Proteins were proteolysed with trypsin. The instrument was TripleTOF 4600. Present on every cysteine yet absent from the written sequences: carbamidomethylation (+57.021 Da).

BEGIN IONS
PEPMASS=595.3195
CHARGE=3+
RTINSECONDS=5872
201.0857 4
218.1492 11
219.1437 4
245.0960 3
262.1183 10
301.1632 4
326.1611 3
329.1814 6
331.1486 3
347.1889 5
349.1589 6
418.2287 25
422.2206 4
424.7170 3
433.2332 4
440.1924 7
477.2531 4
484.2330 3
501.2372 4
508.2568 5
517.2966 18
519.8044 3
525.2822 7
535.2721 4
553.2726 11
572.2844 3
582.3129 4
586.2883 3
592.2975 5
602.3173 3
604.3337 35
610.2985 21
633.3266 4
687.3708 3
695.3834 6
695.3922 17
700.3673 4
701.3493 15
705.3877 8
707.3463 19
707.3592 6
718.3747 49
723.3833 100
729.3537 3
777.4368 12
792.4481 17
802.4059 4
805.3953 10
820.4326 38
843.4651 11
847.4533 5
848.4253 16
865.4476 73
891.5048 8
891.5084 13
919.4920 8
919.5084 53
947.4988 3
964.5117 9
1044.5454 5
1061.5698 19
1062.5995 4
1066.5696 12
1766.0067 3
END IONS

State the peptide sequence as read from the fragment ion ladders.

In neutral form, the 3+ precursor at m/z 595.3195 has a mass of 1782.937 Da.

The y ladder begins at 19.018 (water plus a proton) and is read from the C-terminus:
y2 218.1492: +199.1314 = maybe A + K; order not shown
y3 347.1889: +129.0397 = E
y4 418.2287: +71.0398 = A
y5 517.2966: +99.0679 = V
y6 604.3337: +87.0371 = S
y7 718.3747: +114.0410 = N
y8 865.4476: +147.0729 = F
y9 964.5117: +99.0641 = V
y10 1061.5698: +97.0581 = P
Taking the last y ion from MH+ leaves 722.37 = a gap, left open

b series, N-terminal residue first, counted from a proton (1.007):
b(n) 440.1924: +439.1851 = a gap, left open
b(n) 553.2726: +113.0802 = L/I
b(n) 610.2985: +57.0259 = G
b(n) 723.3833: +113.0848 = L/I
b(n) 820.4326: +97.0493 = P
b(n) 919.4920: +99.0594 = V
b(n) 1066.5696: +147.0776 = F

These singly charged ions give only part of the sequence: {439.1851}LGLPVFNSVAE{199.1314}. L = Leu or Ile.

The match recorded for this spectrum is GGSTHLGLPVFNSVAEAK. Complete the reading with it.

The gap of 439.1851 is GGSTH, calculated 439.182.
The gap of 199.1314 is AK, calculated 199.132.
Peptide mass: 1782.926 Da (calculated).

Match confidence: 99%
Marked peaks: 218.15: y_2+; 347.19: y_3+; 418.23: y_4+; 517.30: y_5+; 604.33: y_6+; 718.37: y_7+; 865.45: y_8+; 964.51: y_9+; 1061.57: y_10+; 440.19: b_5+; 553.27: b_6+; 610.30: b_7+; 723.38: b_8+; 820.43: b_9+; 919.49: b_10+; 1066.57: b_11+; 329.18: y_3-H2O+; 700.37: y_7-H2O+; 701.35: y_7-NH3+; 848.43: y_8-NH3+; 424.72: y_8-NH3++; 947.50: y_9-NH3+; 1044.55: y_10-NH3+; 535.27: b_6-H2O+; 802.41: b_9-H2O+; 525.28: a_6+; 695.38: a_8+; 891.50: a_10+; 201.09: internal-AE; 262.12: internal-FN